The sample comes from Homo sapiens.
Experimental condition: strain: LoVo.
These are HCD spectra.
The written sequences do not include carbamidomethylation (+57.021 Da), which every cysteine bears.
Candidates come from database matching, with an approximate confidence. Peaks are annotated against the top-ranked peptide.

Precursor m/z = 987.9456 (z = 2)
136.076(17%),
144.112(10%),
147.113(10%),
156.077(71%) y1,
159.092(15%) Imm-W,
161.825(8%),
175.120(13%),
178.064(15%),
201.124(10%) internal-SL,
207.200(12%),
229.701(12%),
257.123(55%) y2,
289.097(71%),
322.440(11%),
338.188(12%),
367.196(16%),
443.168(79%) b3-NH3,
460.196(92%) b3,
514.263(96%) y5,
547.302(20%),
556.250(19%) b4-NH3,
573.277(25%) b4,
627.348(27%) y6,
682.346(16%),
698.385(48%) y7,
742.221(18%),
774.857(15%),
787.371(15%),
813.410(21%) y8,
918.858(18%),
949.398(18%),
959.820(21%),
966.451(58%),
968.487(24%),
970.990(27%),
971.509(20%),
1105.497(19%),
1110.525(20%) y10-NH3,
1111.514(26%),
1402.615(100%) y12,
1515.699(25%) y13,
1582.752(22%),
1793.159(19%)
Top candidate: [+43.0058]-CQKICDQWDALGSLTH
Estimated probability: 0.95
Not ruled out: CQK[+43.0058]ICDQWDALGSLTH 0.05
Modified residues: carbamylation on the N-terminus | Precursor mass error: +2.2 ppm | Taxon: Homo sapiens | Precursor neutral mass: 1973.877 Da | Order not fixed by the main ion series: C1-K3, C5-W8, G12-L14